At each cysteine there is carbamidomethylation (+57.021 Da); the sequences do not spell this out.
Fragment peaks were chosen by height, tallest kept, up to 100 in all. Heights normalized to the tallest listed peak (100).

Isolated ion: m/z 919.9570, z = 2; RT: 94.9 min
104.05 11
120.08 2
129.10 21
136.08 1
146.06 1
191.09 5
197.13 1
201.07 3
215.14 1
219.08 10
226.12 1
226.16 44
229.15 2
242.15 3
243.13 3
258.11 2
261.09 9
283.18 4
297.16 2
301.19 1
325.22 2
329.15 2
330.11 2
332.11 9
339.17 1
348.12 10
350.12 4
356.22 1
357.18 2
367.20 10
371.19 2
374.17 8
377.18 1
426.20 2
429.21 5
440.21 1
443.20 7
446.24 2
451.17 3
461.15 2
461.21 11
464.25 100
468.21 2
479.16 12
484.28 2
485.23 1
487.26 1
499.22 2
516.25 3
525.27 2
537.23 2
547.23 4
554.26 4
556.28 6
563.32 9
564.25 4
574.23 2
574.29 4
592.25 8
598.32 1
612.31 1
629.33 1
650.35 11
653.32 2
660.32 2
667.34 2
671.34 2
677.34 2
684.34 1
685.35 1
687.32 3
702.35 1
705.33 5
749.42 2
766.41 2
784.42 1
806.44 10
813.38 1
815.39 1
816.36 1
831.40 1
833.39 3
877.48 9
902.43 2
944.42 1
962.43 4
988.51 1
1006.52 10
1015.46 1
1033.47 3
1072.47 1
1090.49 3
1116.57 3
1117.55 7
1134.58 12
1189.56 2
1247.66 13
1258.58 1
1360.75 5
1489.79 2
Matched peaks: 367.20 [y3]; 464.25 [y4]; 563.32 [y5]; 650.35 [y6]; 749.42 [y7]; 806.44 [y8]; 877.48 [y9]; 1006.52 [y10]; 1134.58 [y11]; 1247.66 [y12]; 1360.75 [y13]; 1489.79 [y14]; 219.08 [b2]; 350.12 [b3]; 479.16 [b4]; 592.25 [b5]; 705.33 [b6]; 833.39 [b7]; 962.43 [b8]; 1033.47 [b9]; 1090.49 [b10]; 1189.56 [b11]; 446.24 [y4-H2O]; 988.51 [y10-H2O]; 1116.57 [y11-H2O]; 1117.55 [y11-NH3]; 201.07 [b2-H2O]; 332.11 [b3-H2O]; 461.15 [b4-H2O]; 687.32 [b6-H2O]; 815.39 [b7-H2O]; 816.36 [b7-NH3]; 944.42 [b8-H2O]; 1015.46 [b9-H2O]; 1072.47 [b10-H2O]; 1258.58 [b12-H2O]; 191.09 [a2]; 451.17 [a4]; 564.25 [a5]; 677.34 [a6]; 197.13 [VP internal]; 215.14 [EL-CO internal]; 226.16 [PK internal]; 242.15 [LQ internal]; 243.13 [EL internal]; 258.11 [QE internal]; 261.09 [ME internal]; 283.18 [PKG internal]; 325.22 [VPK internal]; 329.15 [QEA internal]; 330.11 [SME-H2O internal]; 348.12 [SME internal]; 356.22 [ELL internal]; 357.18 [EAGV internal]; 371.19 [LQE internal]; 374.17 [MEL internal]; 461.21 [SMEL internal]; 484.28 [ELLQ internal]; 487.26 [MELL internal]; 104.05 [imm. M]; 136.08 [imm. Y]
Matches:
1) MSMELLQEAGVSVPKGY, 99%
Molecular formula: C80H131N19O26S2
Calculated mass: 1837.8954 Da
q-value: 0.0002
Protein match: Succinate--CoA ligase [ADP-forming] subunit beta, mitochondrial (SUCLA2, Q9P2R7)
Taxon: Homo sapiens

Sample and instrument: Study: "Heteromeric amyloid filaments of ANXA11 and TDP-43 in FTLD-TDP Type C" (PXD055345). The sample derives from Homo sapiens. Recorded for this sample: material: prefrontal cortex, sarkosyl-insoluble filament extract; clinical group: FTLD-TDP type C; extract: sarkosyl-insoluble, chymotrypsin digest; fraction: 3. Proteins were proteolysed with chymotrypsin. The spectra come from Q Exactive Plus, and fragmentation was by HCD.